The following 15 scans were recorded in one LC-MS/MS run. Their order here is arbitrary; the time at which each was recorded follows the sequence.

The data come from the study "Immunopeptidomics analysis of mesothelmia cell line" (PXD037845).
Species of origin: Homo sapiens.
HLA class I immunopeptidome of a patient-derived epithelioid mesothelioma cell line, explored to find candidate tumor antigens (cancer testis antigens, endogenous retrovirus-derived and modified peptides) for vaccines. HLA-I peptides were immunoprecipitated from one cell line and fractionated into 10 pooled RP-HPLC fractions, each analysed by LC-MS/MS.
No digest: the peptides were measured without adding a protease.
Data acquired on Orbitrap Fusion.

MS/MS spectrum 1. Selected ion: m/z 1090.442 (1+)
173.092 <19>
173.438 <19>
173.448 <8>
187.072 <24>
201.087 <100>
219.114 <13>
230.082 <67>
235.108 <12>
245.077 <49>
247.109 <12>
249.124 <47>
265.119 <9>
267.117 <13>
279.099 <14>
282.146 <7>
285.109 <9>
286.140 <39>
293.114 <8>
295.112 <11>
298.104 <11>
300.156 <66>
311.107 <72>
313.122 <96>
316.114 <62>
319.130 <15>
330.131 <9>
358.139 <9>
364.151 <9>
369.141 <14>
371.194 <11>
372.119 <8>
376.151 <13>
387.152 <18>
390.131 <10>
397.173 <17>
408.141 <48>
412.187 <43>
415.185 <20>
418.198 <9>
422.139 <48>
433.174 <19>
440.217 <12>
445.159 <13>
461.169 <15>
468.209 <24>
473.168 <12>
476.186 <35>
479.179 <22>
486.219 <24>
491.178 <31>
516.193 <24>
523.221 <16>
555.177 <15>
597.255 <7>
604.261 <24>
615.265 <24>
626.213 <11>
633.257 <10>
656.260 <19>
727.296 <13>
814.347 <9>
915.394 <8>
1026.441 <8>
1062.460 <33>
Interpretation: AEVADEYM[Oxidation]F (confidence 99%)
Explained peaks:
173.092  a2
201.087  b2
249.124  y2-CH4SO
286.140  internal-VAD
295.112  y2-H2O
298.104  internal-ADE-H2O
300.156  b3
313.122  y2
316.114  internal-ADE
371.194  b4
390.131  internal-DEY-H2O
408.141  internal-DEY
412.187  y3-CH4SO
415.185  internal-EVAD
468.209  b5-H2O
476.186  y3
479.179  internal-ADEY
486.219  b5
555.177  internal-DEYM[Oxidation]
597.255  b6-H2O
615.265  b6
656.260  y5-CH4SO
727.296  y6-CH4SO
1026.441  prec-CH4SO
Retention time: 65.0 min

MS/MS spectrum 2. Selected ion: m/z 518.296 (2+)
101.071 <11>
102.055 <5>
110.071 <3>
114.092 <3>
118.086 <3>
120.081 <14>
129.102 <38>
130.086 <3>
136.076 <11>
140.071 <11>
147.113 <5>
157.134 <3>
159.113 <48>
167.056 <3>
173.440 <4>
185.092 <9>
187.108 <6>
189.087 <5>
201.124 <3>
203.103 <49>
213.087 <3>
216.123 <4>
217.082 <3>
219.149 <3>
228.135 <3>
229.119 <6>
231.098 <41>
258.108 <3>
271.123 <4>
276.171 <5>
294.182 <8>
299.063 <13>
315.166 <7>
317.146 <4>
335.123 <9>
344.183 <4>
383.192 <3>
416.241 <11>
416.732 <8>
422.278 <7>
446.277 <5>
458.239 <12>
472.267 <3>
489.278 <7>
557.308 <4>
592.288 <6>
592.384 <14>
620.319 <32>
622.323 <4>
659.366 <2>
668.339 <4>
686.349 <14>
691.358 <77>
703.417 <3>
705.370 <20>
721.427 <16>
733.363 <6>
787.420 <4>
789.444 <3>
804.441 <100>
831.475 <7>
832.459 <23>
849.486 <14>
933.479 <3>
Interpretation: SVQEGIKFK (confidence 99%)
Explained peaks:
101.071  immonium Q
102.055  immonium E
120.081  immonium F
129.102  y1-H2O
130.086  y1-NH3
147.113  y1
159.113  a2
187.108  b2
276.171  y2-H2O
294.182  y2
315.166  b3
416.241  y7-H2O²⁺
416.732  y7-NH3²⁺
422.278  y3
446.277  internal-GIKF
592.384  y5
703.417  y6-H2O
721.427  y6
831.475  y7-H2O
832.459  y7-NH3
849.486  y7
Likely interfering peptide: TELAMRQSV [z=2] - y1 118.086, b2 231.098, b3 344.183, y4 489.278, y5 620.319, y6 691.358, y7 804.441, y8 933.479
Retention time: 35.0 min

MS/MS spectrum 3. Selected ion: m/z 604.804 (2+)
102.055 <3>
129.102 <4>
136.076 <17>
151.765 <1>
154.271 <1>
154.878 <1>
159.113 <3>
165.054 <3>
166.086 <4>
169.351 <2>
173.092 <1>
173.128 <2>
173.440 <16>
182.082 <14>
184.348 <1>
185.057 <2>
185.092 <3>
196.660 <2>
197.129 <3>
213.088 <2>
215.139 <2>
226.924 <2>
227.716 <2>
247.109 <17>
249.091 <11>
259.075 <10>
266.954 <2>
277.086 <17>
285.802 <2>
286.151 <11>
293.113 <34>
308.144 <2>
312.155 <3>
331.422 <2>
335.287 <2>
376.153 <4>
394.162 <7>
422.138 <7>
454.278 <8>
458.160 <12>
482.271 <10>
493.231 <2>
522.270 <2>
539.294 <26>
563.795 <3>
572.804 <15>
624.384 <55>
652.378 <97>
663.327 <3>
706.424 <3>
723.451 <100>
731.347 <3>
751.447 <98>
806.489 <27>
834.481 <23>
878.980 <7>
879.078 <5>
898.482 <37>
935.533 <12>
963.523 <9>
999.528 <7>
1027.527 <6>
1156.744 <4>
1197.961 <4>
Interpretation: REPVGLVM[Oxidation]EY (confidence 99%)
Explained peaks:
102.055  immonium E
136.076  immonium Y
182.082  y1
197.129  internal-PV
249.091  internal-M[Oxidation]E-CO
259.075  internal-M[Oxidation]E-H2O
277.086  internal-M[Oxidation]E
286.151  b2
293.113  y2-H2O
376.153  internal-VM[Oxidation]E
394.162  y3-CH4SO
454.278  a4
458.160  y3
482.271  b4
493.231  y4-CH4SO
522.270  b5-NH3
539.294  b5
572.804  prec-CH4SO²⁺
624.384  a6
652.378  b6
723.451  a7
751.447  b7
834.481  b8-CH4SO
898.482  b8
963.523  b9-CH4SO
999.528  a9
1027.527  b9
Retention time: 48.3 min

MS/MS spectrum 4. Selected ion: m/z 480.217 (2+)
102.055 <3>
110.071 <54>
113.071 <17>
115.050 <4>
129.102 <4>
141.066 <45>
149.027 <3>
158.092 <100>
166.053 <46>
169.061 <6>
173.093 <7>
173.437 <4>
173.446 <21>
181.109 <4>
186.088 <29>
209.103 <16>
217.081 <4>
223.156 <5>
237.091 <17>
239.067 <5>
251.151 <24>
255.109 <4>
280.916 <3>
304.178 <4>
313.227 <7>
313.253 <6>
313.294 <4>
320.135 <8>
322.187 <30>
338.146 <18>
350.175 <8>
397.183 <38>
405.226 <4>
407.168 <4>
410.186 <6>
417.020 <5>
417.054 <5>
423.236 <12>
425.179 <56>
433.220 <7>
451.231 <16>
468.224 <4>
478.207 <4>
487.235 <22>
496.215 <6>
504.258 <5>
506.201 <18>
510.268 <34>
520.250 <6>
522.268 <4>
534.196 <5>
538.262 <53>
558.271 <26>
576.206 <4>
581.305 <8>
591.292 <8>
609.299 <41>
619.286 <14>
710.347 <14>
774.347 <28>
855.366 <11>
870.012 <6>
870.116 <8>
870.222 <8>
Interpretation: NASEAHLAM[Oxidation] (confidence 99%)
Explained peaks:
102.055  immonium E
110.071  immonium H
158.092  a2
166.053  y1
169.061  b2-NH3
173.093  y2-CH4SO
186.088  b2
237.091  y2
255.109  b3-H2O
320.135  internal-EAH-H2O
322.187  internal-AHL
338.146  internal-EAH
350.175  y3
423.236  y4-CH4SO
425.179  internal-SEAH
451.231  internal-EAHL
487.235  y4
558.271  y5
710.347  y7-CH4SO
774.347  y7
Retention time: 21.4 min

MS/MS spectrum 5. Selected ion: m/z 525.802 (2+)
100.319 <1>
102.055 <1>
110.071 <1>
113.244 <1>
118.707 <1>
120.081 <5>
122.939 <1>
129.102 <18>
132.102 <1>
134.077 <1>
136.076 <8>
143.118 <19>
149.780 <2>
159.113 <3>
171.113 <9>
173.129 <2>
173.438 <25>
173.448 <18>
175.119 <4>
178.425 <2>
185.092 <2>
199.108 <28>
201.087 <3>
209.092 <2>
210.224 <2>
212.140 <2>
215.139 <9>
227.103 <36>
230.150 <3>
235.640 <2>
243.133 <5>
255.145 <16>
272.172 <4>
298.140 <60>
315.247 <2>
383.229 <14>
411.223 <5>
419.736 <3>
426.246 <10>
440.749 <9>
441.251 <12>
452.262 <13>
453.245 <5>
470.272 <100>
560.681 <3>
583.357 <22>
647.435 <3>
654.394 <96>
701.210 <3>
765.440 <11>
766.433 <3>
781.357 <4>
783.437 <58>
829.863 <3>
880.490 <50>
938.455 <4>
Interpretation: AVPEAIPTPR (confidence 99%)
Explained peaks:
102.055  immonium E
143.118  a2
171.113  b2
175.119  y1
199.108  internal-PT
201.087  internal-EA
209.092  internal-PE-H2O
227.103  internal-PE
255.145  y2-NH3
272.172  y2
298.140  internal-PEA
383.229  internal-AIPT
411.223  internal-PEAI
440.749  y8²⁺
452.262  y4-H2O
453.245  y4-NH3
470.272  y4
583.357  y5
654.394  y6
783.437  y7
880.490  y8
Retention time: 40.0 min

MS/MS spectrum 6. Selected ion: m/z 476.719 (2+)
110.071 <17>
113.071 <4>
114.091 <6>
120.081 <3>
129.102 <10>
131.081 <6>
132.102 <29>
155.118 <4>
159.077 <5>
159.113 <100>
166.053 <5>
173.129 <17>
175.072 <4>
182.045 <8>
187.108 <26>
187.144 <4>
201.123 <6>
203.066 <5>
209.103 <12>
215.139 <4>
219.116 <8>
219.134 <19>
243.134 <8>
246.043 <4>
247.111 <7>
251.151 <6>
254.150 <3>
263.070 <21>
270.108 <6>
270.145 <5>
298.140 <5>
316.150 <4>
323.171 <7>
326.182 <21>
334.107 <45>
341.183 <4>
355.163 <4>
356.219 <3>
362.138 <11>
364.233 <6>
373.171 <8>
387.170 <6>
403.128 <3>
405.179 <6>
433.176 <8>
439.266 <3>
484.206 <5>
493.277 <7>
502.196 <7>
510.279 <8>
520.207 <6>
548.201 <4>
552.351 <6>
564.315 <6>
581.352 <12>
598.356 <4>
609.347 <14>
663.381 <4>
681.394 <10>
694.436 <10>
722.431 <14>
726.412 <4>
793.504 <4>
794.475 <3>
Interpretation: SVADM[Oxidation]VDSI (confidence 99%)
Explained peaks:
114.091  y1-H2O
132.102  y1
159.113  a2
187.108  b2
201.123  y2-H2O
219.134  y2
316.150  y3-H2O
334.107  internal-ADM[Oxidation]
355.163  b4-H2O
362.138  internal-DM[Oxidation]V
373.171  b4
433.176  internal-VADM[Oxidation]
502.196  b5-H2O
520.207  b5
Retention time: 57.4 min

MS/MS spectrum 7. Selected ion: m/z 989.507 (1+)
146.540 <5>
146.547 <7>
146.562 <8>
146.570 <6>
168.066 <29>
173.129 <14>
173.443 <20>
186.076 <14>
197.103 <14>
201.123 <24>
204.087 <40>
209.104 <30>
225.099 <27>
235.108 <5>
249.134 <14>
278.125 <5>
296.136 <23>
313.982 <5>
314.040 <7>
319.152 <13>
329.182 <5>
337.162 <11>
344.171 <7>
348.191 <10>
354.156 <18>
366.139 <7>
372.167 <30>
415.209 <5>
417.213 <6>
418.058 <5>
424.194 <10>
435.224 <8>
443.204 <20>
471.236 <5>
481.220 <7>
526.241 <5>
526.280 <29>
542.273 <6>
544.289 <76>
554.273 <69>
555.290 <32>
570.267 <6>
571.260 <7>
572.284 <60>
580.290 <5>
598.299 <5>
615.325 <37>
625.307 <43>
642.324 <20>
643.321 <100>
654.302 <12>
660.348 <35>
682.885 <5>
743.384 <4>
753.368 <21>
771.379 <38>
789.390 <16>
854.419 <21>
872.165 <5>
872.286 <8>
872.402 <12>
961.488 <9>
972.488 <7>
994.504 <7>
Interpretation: TVFSHAQTV (confidence 99%)
Explained peaks:
173.129  a2
197.103  internal-SH-CO
201.123  b2
209.104  internal-HA
225.099  internal-SH
235.108  internal-FS
278.125  internal-SHA-H2O
296.136  internal-SHA
329.182  y3-H2O
337.162  internal-HAQ
348.191  b3
354.156  internal-FSH-H2O
372.167  internal-FSH
417.213  b4-H2O
424.194  internal-SHAQ
435.224  b4
443.204  internal-FSHA
471.236  internal-VFSH
544.289  a5
554.273  b5-H2O
555.290  y5
572.284  b5
615.325  a6
625.307  b6-H2O
642.324  y6
643.321  b6
743.384  a7
753.368  b7-H2O
771.379  b7
789.390  y7
854.419  b8-H2O
972.488  prec-NH3
Retention time: 31.8 min

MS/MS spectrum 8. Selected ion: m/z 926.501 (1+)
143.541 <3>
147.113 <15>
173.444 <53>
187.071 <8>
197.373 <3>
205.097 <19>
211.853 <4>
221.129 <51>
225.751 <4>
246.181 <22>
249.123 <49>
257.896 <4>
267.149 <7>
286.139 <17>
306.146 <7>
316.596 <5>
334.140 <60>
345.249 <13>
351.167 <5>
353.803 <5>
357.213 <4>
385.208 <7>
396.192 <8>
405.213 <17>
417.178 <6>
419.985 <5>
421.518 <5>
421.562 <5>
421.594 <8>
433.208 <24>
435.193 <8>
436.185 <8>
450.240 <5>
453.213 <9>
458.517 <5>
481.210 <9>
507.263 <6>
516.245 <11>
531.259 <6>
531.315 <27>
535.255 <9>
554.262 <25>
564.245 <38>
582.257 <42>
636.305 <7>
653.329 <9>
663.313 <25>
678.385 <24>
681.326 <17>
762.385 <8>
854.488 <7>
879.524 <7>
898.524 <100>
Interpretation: TFFGEVVK (confidence 99%)
Explained peaks:
147.113  y1
187.071  internal-GE
205.097  internal-FG
221.129  a2
246.181  y2
249.123  b2
286.139  internal-GEV
334.140  internal-FGE
345.249  y3
385.208  internal-GEVV
396.192  b3
433.208  internal-FGEV
453.213  b4
481.210  internal-FFGE
531.315  y5
554.262  a5
564.245  b5-H2O
582.257  b5
653.329  a6
663.313  b6-H2O
678.385  y6
681.326  b6
762.385  b7-H2O
Retention time: 57.2 min

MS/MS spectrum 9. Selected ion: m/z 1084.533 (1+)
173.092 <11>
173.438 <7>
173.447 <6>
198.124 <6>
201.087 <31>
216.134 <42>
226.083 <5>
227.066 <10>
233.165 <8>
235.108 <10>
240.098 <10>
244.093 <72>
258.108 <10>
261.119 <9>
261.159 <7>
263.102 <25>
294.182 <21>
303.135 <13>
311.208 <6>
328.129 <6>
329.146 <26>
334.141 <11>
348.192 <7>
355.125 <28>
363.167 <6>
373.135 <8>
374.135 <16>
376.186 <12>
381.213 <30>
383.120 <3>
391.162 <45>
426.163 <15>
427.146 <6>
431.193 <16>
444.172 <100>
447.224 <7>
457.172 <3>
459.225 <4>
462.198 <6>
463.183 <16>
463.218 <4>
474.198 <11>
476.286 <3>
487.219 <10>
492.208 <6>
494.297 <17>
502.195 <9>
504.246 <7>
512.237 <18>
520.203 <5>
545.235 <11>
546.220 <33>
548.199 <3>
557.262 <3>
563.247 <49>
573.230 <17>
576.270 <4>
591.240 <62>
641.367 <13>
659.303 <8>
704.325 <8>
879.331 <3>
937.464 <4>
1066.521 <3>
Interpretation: AEQDFISKF (confidence 99%)
Explained peaks:
173.092  a2
201.087  b2
294.182  y2
329.146  b3
348.192  internal-FIS
355.125  internal-EQD-H2O
373.135  internal-EQD
376.186  internal-DFI
381.213  y3
391.162  internal-QDF
426.163  b4-H2O
427.146  b4-NH3
444.172  b4
463.218  internal-DFIS
476.286  y4-H2O
494.297  y4
504.246  internal-QDFI
520.203  internal-EQDF
563.247  a5
573.230  b5-H2O
591.240  b5
641.367  y5
704.325  b6
1066.521  prec-H2O
Retention time: 59.2 min

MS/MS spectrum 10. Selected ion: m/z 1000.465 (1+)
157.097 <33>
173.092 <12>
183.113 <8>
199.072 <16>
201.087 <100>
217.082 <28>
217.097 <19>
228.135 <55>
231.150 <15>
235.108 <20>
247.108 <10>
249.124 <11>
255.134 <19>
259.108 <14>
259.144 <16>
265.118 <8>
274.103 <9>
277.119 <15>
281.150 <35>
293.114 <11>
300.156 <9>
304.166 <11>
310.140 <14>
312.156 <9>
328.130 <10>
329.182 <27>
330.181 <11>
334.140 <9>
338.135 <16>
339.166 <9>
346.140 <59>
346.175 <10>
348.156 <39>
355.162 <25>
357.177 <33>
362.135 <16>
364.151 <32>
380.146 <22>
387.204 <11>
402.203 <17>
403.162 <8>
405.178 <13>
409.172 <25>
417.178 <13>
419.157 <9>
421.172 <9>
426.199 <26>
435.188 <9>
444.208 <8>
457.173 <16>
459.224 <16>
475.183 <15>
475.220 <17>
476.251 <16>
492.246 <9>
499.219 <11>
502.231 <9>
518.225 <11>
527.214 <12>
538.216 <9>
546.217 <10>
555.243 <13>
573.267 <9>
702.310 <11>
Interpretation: GVAEFSEYV (confidence 90%); else GVAESFEYV (confidence 5%)
The peaks leave doubt about the order of one residue pair.
Explained peaks for the leading candidate:
157.097  b2
228.135  b3
281.150  y2
329.182  a4
339.166  b4-H2O
357.177  b4
573.267  b6-H2O
702.310  b7-H2O
Retention time: 75.6 min

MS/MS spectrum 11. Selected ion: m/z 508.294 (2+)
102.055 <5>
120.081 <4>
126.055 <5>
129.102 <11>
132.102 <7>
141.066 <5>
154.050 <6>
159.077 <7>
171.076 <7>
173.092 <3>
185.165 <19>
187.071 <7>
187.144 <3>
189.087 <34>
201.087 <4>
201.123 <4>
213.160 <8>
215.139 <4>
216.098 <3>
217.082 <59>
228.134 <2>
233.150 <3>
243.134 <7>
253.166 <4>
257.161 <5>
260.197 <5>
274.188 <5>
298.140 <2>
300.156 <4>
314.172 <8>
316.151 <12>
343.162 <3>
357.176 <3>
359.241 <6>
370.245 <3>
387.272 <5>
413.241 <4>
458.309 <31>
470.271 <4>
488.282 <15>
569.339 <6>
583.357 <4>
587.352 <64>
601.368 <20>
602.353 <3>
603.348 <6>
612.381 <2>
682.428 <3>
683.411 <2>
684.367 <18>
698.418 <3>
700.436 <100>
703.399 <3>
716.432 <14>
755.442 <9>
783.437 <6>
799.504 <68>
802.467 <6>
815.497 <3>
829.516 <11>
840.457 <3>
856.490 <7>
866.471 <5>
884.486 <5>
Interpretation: SEVLEAIRV (confidence 99%)
Explained peaks:
102.055  immonium E
173.092  internal-EA-CO
185.165  internal-VL-CO
189.087  a2
201.087  internal-EA
213.160  internal-VL
215.139  internal-LE-CO
217.082  b2
243.134  internal-LE
257.161  y2-NH3
274.188  y2
298.140  b3-H2O
314.172  internal-LEA
316.151  b3
370.245  y3-NH3
387.272  y3
413.241  internal-VLEA
458.309  y4
470.271  internal-EAIR
569.339  y5-H2O
587.352  y5
682.428  y6-H2O
683.411  y6-NH3
700.436  y6
799.504  y7
Retention time: 58.9 min

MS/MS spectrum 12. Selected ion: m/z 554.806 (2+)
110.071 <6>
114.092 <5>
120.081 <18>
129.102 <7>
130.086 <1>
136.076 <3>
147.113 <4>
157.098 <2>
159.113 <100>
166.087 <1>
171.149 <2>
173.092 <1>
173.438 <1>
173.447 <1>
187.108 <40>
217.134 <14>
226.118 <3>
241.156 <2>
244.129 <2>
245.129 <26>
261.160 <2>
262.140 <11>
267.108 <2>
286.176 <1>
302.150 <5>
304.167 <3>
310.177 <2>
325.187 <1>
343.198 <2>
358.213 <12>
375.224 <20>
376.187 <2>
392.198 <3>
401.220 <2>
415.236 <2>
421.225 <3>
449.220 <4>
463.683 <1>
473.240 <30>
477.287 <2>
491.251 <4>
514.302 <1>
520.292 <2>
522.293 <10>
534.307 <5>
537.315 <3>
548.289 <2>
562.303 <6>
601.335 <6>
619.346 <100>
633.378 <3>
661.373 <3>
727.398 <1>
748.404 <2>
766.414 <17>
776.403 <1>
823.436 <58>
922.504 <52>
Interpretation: SVVGFPFLDK (confidence 99%)
Explained peaks:
120.081  immonium F
129.102  y1-H2O
130.086  y1-NH3
147.113  y1
157.098  internal-VG
159.113  a2
187.108  b2
217.134  internal-FP-CO
244.129  y2-H2O
245.129  internal-FP
261.160  internal-FL
262.140  y2
286.176  b3
302.150  internal-GFP
304.167  internal-VGF
310.177  y5²⁺
325.187  b4-H2O
343.198  b4
358.213  internal-PFL
375.224  y3
376.187  internal-FLD
392.198  internal-FPF
401.220  internal-VGFP
449.220  internal-GFPF
473.240  internal-PFLD
522.293  y4
601.335  y5-H2O
619.346  y5
748.404  y6-H2O
766.414  y6
823.436  y7
922.504  y8
Retention time: 80.9 min

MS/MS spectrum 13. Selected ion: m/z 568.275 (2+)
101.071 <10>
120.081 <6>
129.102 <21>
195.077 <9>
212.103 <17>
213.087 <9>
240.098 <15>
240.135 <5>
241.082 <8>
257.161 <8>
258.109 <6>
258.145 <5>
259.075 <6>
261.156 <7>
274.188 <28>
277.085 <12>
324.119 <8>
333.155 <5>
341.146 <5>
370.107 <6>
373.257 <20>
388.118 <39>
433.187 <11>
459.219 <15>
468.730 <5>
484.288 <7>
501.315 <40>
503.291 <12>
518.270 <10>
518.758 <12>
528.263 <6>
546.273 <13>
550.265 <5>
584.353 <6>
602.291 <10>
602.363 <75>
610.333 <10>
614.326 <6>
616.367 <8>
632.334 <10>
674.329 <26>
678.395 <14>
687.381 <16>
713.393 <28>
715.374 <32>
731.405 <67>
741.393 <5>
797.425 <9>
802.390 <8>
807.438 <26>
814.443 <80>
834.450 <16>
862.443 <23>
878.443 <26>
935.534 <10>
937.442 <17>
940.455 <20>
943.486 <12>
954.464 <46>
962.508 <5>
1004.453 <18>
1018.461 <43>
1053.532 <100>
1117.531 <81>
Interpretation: QEM[Oxidation]ETQVRV (confidence 99%)
Explained peaks:
101.071  a1
240.098  b2-H2O
241.082  b2-NH3
257.161  y2-NH3
258.109  b2
274.188  y2
341.146  b3-CH4SO
373.257  y3
388.118  b3-NH3
484.288  y4-NH3
501.315  y4
584.353  y5-H2O
602.363  y5
713.393  y6-H2O
731.405  y6
814.443  y7-CH4SO
878.443  y7
943.486  y8-CH4SO
954.464  b8-CH4SO
1018.461  b8
Retention time: 26.8 min

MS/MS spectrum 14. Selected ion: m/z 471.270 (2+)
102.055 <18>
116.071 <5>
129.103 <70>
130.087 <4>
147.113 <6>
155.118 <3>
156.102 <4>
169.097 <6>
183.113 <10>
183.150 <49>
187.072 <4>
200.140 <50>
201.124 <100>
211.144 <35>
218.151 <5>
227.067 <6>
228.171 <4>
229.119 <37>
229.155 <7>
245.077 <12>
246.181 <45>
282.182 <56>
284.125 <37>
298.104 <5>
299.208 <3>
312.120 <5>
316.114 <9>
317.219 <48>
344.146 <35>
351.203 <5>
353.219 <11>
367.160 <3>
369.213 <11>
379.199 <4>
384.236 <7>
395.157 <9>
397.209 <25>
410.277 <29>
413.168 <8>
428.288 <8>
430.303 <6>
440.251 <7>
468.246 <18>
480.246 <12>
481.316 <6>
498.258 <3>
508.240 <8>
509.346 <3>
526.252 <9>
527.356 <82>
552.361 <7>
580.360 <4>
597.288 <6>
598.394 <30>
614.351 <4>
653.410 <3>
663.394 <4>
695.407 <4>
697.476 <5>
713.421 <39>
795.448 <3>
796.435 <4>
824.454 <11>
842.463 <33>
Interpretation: VEDAPIAKV (confidence 99%)
Explained peaks:
102.055  immonium E
169.097  internal-AP
183.150  internal-PI-CO
187.072  internal-DA
200.140  internal-AK
201.124  a2
211.144  internal-PI
227.067  internal-ED-H2O
228.171  y2-H2O
229.119  b2
229.155  y2-NH3
245.077  internal-ED
246.181  y2
282.182  internal-API
284.125  internal-DAP
298.104  internal-EDA-H2O
299.208  y3-H2O
316.114  internal-EDA
317.219  y3
344.146  b3
353.219  internal-APIA
397.209  internal-DAPI
410.277  internal-PIAK
413.168  internal-EDAP
430.303  y4
527.356  y5
598.394  y6
695.407  y7-H2O
713.421  y7
824.454  b8
842.463  y8
Retention time: 34.6 min

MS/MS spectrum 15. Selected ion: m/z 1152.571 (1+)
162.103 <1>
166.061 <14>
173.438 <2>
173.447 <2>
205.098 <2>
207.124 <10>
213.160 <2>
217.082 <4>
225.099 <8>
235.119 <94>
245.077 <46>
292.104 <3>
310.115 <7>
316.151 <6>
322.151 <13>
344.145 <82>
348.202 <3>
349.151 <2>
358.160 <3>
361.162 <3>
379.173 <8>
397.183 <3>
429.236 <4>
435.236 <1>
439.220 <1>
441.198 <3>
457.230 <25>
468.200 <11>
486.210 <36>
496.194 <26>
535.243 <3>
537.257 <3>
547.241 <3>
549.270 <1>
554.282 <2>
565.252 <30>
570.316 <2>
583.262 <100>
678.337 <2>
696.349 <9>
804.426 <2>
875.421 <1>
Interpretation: DEVIIPHSGW (confidence 99%)
Explained peaks:
205.098  y1
207.124  internal-PH-CO
213.160  internal-VI
217.082  a2
225.099  internal-HS
235.119  internal-PH
245.077  b2
316.151  a3
322.151  internal-PHS
344.145  b3
348.202  internal-IPH
349.151  y3
379.173  internal-PHSG
429.236  a4
435.236  internal-IPHS
457.230  b4
468.200  y4-H2O
486.210  y4
565.252  y5-H2O
570.316  b5
583.262  y5
678.337  y6-H2O
696.349  y6
804.426  b7
Retention time: 68.2 min